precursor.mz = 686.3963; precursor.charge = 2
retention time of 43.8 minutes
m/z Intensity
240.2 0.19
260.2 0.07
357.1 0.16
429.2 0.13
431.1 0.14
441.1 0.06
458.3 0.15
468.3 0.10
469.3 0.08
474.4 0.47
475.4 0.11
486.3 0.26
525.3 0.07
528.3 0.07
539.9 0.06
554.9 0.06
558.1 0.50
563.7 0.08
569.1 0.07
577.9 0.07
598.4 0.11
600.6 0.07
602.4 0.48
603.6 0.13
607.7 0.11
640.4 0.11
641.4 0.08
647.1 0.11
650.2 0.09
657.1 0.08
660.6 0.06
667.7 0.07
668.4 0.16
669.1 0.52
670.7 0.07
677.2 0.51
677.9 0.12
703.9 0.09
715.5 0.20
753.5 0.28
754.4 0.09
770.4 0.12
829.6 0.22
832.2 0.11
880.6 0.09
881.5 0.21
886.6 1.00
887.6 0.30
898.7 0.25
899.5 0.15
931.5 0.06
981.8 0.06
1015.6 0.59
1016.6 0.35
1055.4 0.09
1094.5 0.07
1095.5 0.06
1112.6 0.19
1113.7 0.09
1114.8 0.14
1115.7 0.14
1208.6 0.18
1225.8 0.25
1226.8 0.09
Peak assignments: 260.2 y2+, 474.4 y4+, 602.4 y5+, 715.5 y6+, 829.6 y7+, 886.6 y8+, 1015.6 y9+, 1114.8 y10+, 558.1 y10++, 607.7 y11++, 357.1 b4+, 486.3 b5+, 770.4 b8+, 1112.6 b11+, 1225.8 b12+, 240.2 b3-H2O+, 468.3 b5-H2O+, 525.3 b6-H2O+, 753.5 b8-NH3+, 880.6 b9-H2O+, 881.5 b9-NH3+, 1094.5 b11-H2O+, 458.3 a5+, 677.2 precursor-H2O++, 475.4 y4+ 13C, 603.6 y5+ 13C, 754.4 b8-NH3+ 13C, 887.6 y8+ 13C, 1016.6 y9+ 13C, 1113.7 b11+ 13C, 1226.8 b12+ 13C
Likeliest peptide: GTVVEGNLQTIIK - secure
PTMs: none | Calculated mass: 1370.7769 Da | Precursor neutral mass: 1370.778 Da

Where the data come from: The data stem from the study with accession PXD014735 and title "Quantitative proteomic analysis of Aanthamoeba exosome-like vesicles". Sample origin: Acanthamoeba castellanii. Sample conditions: strain: ATCC 30010; material: extracellular vesicles from culture supernatant; medium: PYG medium (proteose peptone yeast extract glucose); extract: exosome-like vesicle protein, trypsin digest, desalted. The protein sample was treated with trypsin for digestion. Fragmentation: CID; instrument: LTQ Orbitrap. Fragment tolerance: 0.5 m/z.